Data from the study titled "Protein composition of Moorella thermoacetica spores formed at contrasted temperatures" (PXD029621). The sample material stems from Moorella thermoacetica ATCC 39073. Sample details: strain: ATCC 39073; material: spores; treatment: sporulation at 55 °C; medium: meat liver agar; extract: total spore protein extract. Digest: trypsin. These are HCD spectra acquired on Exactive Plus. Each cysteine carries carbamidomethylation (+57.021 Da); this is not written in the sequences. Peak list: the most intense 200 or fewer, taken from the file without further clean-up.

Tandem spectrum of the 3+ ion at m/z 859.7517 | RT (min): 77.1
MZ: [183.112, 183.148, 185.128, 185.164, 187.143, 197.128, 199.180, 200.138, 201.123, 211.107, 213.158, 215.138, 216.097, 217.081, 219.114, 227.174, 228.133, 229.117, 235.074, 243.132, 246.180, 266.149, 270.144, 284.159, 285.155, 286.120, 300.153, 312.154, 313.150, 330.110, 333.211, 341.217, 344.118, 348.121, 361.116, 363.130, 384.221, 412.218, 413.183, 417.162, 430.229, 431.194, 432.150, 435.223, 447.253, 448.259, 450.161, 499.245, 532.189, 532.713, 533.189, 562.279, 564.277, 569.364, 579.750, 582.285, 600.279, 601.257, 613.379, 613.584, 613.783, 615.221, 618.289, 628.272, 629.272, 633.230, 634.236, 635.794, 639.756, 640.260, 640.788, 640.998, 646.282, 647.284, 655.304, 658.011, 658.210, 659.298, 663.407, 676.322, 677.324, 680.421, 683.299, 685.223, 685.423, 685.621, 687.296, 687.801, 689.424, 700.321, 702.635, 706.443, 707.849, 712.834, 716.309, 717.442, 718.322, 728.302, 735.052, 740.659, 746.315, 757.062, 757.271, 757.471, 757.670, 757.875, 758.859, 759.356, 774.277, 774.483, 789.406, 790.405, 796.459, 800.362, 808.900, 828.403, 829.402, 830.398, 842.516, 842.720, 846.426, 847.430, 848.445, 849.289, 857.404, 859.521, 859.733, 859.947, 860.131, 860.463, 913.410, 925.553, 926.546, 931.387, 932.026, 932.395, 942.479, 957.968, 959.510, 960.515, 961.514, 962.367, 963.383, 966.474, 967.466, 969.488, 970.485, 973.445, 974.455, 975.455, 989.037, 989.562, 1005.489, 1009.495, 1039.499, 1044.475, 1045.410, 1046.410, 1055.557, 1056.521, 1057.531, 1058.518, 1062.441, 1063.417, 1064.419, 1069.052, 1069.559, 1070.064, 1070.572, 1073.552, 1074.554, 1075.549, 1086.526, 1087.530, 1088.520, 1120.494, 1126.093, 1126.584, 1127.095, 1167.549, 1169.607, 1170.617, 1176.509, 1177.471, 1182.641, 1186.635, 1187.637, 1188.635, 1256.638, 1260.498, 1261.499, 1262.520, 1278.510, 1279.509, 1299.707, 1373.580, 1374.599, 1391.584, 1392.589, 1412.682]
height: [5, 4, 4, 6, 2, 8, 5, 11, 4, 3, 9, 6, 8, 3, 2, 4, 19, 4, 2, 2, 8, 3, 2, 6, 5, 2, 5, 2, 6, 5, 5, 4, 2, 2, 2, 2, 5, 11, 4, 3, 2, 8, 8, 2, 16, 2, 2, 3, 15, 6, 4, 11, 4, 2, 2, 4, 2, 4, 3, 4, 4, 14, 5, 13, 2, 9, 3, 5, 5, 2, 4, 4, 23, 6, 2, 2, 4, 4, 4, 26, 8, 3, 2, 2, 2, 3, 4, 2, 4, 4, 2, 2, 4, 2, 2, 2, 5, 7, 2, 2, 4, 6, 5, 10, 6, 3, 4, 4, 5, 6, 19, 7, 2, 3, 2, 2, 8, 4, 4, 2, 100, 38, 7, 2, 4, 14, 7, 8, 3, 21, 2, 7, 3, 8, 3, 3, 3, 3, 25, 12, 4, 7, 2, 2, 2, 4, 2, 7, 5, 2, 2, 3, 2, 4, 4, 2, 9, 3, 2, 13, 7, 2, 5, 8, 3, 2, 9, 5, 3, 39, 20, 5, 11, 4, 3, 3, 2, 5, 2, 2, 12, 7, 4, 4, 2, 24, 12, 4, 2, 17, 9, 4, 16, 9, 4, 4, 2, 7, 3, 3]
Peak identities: 246.180 [y2 +VK] | 333.211 [y3 +S] | 447.253 [y4 +N] | 562.279 [y5 +D] | 676.322 [y6 +N] | 789.406 [y7 +L] | 846.426 [y8 +G] | 959.510 [y9 +L] | 1073.552 [y10 +N] | 1186.635 [y11 +L] | 966.474 [y18++] | 216.097 [b3 +SGA] | 313.150 [b4 +P] | 412.218 [b5 +V] | 499.245 [b6 +S] | 646.282 [b7 +M[Oxidation]] | 800.362 [b9 +PG] | 931.387 [b10 +M] | 1062.441 [b11 +M] | 1177.471 [b12 +D] | 1278.510 [b13 +T] | 1391.584 [b14 +I] | 430.229 [y4-NH3] | 659.298 [y6-NH3] | 829.402 [y8-NH3] | 942.479 [y9-NH3] | 1056.521 [y10-NH3] | 1169.607 [y11-NH3] | 957.968 [y18-NH3++] | 582.285 [b7-CH4SO] | 628.272 [b7-H2O] | 1260.498 [b13-H2O] | 1373.580 [b14-H2O] | 285.155 [a4] | 384.221 [a5] | 618.289 [a7] | 187.143 [int. TI-CO] | 197.128 [int. PV] | 199.180 [int. IL-CO] | 200.138 [int. LN-CO] | 215.138 [int. TI] | 217.081 [int. DT] | 227.174 [int. IL] | 228.133 [int. LN] | 235.074 [int. SM[Oxidation]] | 266.149 [int. PVS-H2O] | 284.159 [int. PVS] | 286.120 [int. PGM] | 330.110 [int. MDT-H2O] | 341.217 [int. ILN] | 344.118 [int. NDN] | 348.121 [int. MDT] | 417.162 [int. PGMM] | 431.194 [int. PVSM[Oxidation]] | 532.189 [int. PGMMD] | 633.230 [int. PGMMDT] | 448.259 [y4 iso1] | 533.189 [int. PGMMD iso1] | 629.272 [b7-H2O iso1] | 634.236 [int. PGMMDT iso1] | 647.284 [b7 iso1] | 677.324 [y6 iso1] | 790.405 [y7 iso1] | 830.398 [y8-NH3 iso1] | 847.430 [y8 iso1] | 932.395 [b10 iso1] | 960.515 [y9 iso1] | 961.514 [y9 iso2] | 1057.531 [y10-NH3 iso1] | 1074.554 [y10 iso1] | 1075.549 [y10 iso2] | 1170.617 [y11-NH3 iso1] | 1187.637 [y11 iso1] | 1188.635 [y11 iso2] | 1261.499 [b13-H2O iso1] | 1279.509 [b13 iso1] | 1392.589 [b14 iso1]
ID: SGAPVSM[Oxidation]PGMMDTILNLGLNDNSVK
Match probability: 99%
Calculated mass: 2576.2284 Da | Bonds covered: 20 of 24 | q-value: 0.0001 | Precursor neutral mass: 2576.233 Da | Residues the ladder does not order: S1-A3, P8-G9, V24-K25